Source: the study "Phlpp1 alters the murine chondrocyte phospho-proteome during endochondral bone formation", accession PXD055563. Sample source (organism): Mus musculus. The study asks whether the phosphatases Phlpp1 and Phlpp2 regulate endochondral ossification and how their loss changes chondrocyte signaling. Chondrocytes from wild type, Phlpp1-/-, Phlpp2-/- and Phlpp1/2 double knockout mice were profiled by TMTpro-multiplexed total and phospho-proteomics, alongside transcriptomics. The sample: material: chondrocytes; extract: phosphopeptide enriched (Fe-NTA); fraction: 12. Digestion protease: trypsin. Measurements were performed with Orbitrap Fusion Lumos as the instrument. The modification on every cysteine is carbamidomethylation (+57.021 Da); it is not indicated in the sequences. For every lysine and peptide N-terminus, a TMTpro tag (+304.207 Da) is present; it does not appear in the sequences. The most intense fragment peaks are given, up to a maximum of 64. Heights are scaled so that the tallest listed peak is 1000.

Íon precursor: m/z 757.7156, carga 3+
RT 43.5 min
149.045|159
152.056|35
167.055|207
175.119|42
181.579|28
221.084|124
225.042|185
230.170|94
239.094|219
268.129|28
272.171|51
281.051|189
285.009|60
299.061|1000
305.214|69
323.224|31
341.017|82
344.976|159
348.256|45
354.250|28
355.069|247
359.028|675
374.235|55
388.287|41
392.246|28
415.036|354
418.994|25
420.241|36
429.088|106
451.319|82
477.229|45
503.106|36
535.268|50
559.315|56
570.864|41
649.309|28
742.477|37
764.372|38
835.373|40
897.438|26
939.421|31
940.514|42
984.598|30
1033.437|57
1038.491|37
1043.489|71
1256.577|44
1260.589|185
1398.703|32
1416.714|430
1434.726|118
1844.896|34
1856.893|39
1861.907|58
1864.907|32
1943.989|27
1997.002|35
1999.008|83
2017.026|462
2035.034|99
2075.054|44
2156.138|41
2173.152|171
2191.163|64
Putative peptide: DDNADT(ph)DQEKK
Assignment confidence: strong, 90%
Mods: phosphorylation on T6; Chemical formula: C73[13C]21H155N18[15N]6O37P; Mass error: +0.0 ppm; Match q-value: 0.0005; Source protein: Kinesin-like protein KIF21A (Kif21a, Q9QXL2); Species: Mus musculus; Observed mass: 2270.125 Da
Peak assignments:
whole tag 305.214
a_1 392.246
b_1 420.241
y_1 451.319
b_2 535.268
y_4^2+ 570.864
b_3 649.309
b_5 835.373
b_7-H3PO4 1033.437